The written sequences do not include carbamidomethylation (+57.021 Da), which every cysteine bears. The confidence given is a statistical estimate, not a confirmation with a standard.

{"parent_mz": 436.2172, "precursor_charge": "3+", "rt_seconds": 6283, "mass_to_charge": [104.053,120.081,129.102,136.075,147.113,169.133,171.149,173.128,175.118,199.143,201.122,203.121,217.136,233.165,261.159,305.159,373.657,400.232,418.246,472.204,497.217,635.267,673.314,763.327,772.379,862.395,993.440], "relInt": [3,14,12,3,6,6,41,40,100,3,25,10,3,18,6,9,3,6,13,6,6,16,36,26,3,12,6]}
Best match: LSIMVQYHCR 99%
Theoretical neutral mass: 1305.6322 Da | Precursor error: -1.9 ppm | Bonds covered: 7 of 9 | Neutral mass: 1305.630 Da
Annotation: {"175.12": "y1", "472.20": "y3", "635.27": "y4", "763.33": "y5", "862.40": "y6", "993.44": "y7", "497.22": "y7 2+", "201.12": "b2", "373.66": "y5-NH3 2+", "173.13": "a2", "104.05": "M immonium", "136.08": "Y immonium"}

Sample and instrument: Sample species: Pseudomonas putida KT2440. Proteolytic enzyme: trypsin. These spectra were measured on LTQ Orbitrap XL.